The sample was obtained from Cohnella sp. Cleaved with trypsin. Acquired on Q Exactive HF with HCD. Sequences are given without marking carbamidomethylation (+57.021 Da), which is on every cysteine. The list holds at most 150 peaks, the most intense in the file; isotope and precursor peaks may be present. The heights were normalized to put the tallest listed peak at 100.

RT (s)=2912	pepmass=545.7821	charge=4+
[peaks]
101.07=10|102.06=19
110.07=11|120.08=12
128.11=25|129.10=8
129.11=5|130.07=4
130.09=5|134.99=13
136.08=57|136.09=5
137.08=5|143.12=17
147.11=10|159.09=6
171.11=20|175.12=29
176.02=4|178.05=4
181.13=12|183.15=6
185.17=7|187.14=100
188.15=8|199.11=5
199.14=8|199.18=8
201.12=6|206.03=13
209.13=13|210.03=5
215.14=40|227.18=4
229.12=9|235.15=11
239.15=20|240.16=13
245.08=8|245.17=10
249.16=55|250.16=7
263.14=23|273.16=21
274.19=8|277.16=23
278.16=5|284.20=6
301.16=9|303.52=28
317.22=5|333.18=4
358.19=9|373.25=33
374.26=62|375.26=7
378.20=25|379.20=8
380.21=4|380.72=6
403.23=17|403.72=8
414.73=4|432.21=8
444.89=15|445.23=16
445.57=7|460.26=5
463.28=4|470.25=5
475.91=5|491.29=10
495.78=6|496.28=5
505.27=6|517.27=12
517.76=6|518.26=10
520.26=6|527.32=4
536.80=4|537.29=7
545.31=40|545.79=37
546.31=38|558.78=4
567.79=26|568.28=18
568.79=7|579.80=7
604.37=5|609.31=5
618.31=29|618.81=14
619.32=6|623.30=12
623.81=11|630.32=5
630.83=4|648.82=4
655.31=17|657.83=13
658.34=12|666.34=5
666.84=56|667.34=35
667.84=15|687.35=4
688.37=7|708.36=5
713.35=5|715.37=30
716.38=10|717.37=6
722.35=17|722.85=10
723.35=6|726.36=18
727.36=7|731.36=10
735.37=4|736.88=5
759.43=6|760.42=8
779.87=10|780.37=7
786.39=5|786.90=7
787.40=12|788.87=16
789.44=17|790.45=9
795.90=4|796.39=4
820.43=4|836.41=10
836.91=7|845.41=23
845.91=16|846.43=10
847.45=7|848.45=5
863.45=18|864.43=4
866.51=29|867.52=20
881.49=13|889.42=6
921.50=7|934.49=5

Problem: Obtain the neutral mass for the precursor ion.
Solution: Neutral mass = 4 × (m/z − 1.00728) = 2179.099 Da.

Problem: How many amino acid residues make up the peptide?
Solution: 19 residues in total.

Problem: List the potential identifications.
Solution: TLYILDEPTTGLHAHDIDR, secure, 99%

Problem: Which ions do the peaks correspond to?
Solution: 175.12 is y1; 403.23 is y3; 655.31 is y5; 726.36 is y6; 432.21 is y7++; 517.27 is y9++; 567.79 is y10++; 618.31 is y11++; 666.84 is y12++; 444.89 is y12+++; 731.36 is y13++; 788.87 is y14++; 845.41 is y15++; 215.14 is b2; 378.20 is b3; 491.29 is b4; 604.37 is b5; 558.78 is y10-H2O++; 609.31 is y11-H2O++; 657.83 is y12-H2O++; 722.35 is y13-H2O++; 779.87 is y14-H2O++; 836.41 is y15-H2O++; 187.14 is a2; 505.27 is internal YILD; 102.06 is imm E; 110.07 is imm H; 136.08 is imm Y; 137.08 is imm Y M+1; 188.15 is a2 M+1; 379.20 is b3 M+1; 445.23 is y12+++ M+1; 517.76 is y9++ M+1; 568.28 is y10++ M+1; 568.79 is y10++ M+2; 618.81 is y11++ M+1; 658.34 is y12-H2O++ M+1; 667.34 is y12++ M+1; 667.84 is y12++ M+2; 722.85 is y13-H2O++ M+1; 723.35 is y13-H2O++ M+2; 727.36 is y6 M+1; 780.37 is y14-H2O++ M+1; 836.91 is y15-H2O++ M+1; 845.91 is y15++ M+1

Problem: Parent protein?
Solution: UvrABC system protein A (uvrA, A0ABT6TU61, Cohnella hashimotonis), residues 850 to 868.